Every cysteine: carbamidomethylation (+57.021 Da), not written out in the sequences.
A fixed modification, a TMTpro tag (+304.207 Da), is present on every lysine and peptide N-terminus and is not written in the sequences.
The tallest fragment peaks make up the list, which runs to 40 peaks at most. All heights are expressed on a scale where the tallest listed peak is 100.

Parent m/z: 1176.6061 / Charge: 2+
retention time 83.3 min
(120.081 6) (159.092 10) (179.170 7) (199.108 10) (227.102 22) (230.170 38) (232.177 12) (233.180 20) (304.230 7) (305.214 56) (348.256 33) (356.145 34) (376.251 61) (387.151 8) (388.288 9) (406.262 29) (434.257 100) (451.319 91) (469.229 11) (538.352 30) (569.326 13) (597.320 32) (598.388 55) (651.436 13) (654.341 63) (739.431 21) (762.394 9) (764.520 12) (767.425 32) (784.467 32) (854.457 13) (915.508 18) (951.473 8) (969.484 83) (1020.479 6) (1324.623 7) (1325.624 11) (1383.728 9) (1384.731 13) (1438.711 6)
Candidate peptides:
* EYGISDPEEIMWFK, probability 0.99
Modifications: only the fixed ones
Monoisotopic mass: 2351.2005 Da
Explained intensity: 74%
Cleavages seen: 11 of 13
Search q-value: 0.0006
Source protein: Peroxisomal acyl-coenzyme A oxidase 1 (Acox1, P07872)
Position in protein: 76-89
Stretches of unproven order: P7-E9
Fragment ions:
120.081: immonium F
159.092: immonium W
199.108: internal PE-CO
227.102: internal PE
305.214: whole tag
356.145: internal PEE
406.262: a1
434.257: b1
451.319: y1
469.229: internal PEEI
569.326: a2
597.320: b2
598.388: y2
654.341: b3
739.431: a4
767.425: b4
784.467: y3
854.457: b5
915.508: y4
951.473: b6-H2O
969.484: b6
1324.623: b9
1325.624: b9 isotope
1383.728: y8
1384.731: y8 isotope

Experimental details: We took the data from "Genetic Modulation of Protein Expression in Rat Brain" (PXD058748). Biological source: Rattus norvegicus. Conditions of this sample: material: whole brain. The sample was digested using trypsin. The instrument was Orbitrap Fusion, and the fragmentation method was HCD.